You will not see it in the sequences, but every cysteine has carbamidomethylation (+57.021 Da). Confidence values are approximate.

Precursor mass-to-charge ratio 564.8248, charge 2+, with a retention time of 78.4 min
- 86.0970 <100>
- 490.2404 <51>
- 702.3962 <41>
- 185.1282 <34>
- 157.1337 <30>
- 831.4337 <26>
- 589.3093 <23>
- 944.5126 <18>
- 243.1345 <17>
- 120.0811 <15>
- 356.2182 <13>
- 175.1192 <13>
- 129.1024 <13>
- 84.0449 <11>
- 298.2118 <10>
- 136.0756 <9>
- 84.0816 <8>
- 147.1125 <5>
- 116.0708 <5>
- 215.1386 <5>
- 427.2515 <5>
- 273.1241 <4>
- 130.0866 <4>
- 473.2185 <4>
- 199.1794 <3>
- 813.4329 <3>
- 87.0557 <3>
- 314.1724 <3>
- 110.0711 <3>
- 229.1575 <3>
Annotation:
175.1192 → y_1 +R
490.2404 → y_3 +PW(+31.99)
589.3093 → y_4 +V
702.3962 → y_5 +L
831.4337 → y_6 +E
944.5126 → y_7 +L
185.1282 → b_2 +AL
298.2118 → b_3 +L
427.2515 → b_4 +E
473.2185 → y_3-NH3
157.1337 → a_2
215.1386 → LE-CO internal
243.1345 → LE internal
356.2182 → LLE internal
84.0449 → imm(E-H2O)
86.0970 → imm(L/I)
Proposed peptide: ALLELVPW(+31.99)R
Assignment confidence: 90%
Elemental formula: C53H85N13O14; Monoisotopic mass: 1127.6339 Da; Bond coverage: 6 of 8; Observed mass: 1127.635 Da

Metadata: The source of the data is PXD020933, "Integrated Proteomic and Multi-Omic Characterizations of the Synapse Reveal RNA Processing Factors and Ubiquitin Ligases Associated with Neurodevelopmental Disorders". The study's record names Homo sapiens and Mus musculus. Sample details: material: fetal cortex; time: third trimester; extract: postsynaptic density fraction. The protein sample was treated with trypsin for digestion. Instrument used: Q Exactive. Fragmentation used: HCD.